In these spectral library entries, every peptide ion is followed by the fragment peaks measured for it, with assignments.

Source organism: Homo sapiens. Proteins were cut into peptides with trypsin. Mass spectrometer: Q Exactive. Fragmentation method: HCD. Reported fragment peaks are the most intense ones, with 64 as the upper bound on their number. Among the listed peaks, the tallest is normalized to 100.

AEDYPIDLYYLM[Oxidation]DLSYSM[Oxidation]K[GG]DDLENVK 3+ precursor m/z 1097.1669
102.056,5%(immonium E) 110.072,3% 120.081,3%
129.103,4%(y1-H2O) 130.087,4%(y1-NH3) 136.076,28%(immonium Y)
147.113,6%(y1) 155.082,6% 169.097,2%
173.092,27%(a2) 183.150,17%(internal PI-CO) 201.087,44%(b2)
201.123,3%(internal LS) 211.144,6%(internal PI) 227.066,3%(internal ED-H2O)
229.119,4%(internal ID) 244.130,5% 245.077,10%(internal ED)
246.182,3%(y2) 249.160,3%(internal LY-CO) 251.103,23%(internal SY)
261.125,3%(internal YP) 263.070,3%(internal M[Oxidation]D) 277.156,4%(internal LY)
279.098,3%(internal DY) 298.104,4%(b3-H2O) 298.140,3%
299.139,2%(internal YY-CO) 316.115,100%(b3) 319.130,4%
326.172,33%(internal PID) 327.134,3%(internal YY) 343.197,3%(y3-NH3)
360.225,8%(y3) 376.154,9%(internal DYP) 392.182,7%(internal DLY)
411.261,6% 413.168,3% 434.156,4%
436.137,3% 439.256,11%(internal PIDL) 440.220,3%(internal LYY)
451.184,19%(a4) 479.179,4%(b4) 489.236,4%(internal DYPI)
489.270,5%(y4) 539.218,3%(internal YLM[Oxidation]D) 555.247,3%(internal DLYY)
574.326,4% 576.232,3%(b5) 602.317,4%(internal PIDLY)
602.356,3%(y5) 654.811,2%(y10++) 717.382,5%(y6)
765.384,4%(internal PIDLYY) 832.406,5%(y7) 992.473,2%
1074.542,4%(y8) 1140.530,2% 1244.608,3%(y10-CH4SO)
1308.610,5%(y10) 1471.672,2%(y11) 1494.713,3%(y12-CH4SO)
1558.709,4%(y12)
Confidence: near certain, 99%

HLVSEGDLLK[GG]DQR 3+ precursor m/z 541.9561
101.072,9%(immonium Q) 102.056,8%(immonium E) 110.072,62%(immonium H)
115.051,8% 120.081,19% 123.081,6%
127.087,31% 129.103,22% 130.087,9%
136.076,30% 138.067,5% 141.103,13%
147.113,11% 166.061,8% 175.119,20%(y1)
178.134,5% 185.165,6% 187.145,8%
189.160,7% 199.181,10% 201.124,5%
219.088,10% 223.156,28%(a2) 233.165,6%
235.119,15% 251.151,43%(b2) 271.140,4%
273.654,4% 286.153,7%(y2-NH3) 302.165,12%
303.178,100%(y2) 314.165,7% 330.676,6%(y4++)
332.209,17%(b3-H2O) 350.219,16%(b3) 358.707,4%
387.217,7%(y5++) 418.205,28%(y3) 419.241,5%(b4-H2O)
428.224,6% 437.251,5%(b4) 443.759,4%(y6++)
486.304,4% 490.263,5% 504.274,4%
509.926,5% 548.283,4%(b5-H2O) 565.778,4%
566.295,8%(b5) 594.284,4% 603.323,7%
623.316,5%(b6) 627.321,6% 643.318,5%(y4-NH3)
660.344,55%(y4) 720.332,5%(b7-H2O) 722.341,5%
738.343,42%(b7) 773.430,21%(y5) 821.407,4%
823.434,6%(a8) 851.428,17%(b8) 964.511,5%(b9)
1130.545,4%
Confidence: near certain, 99%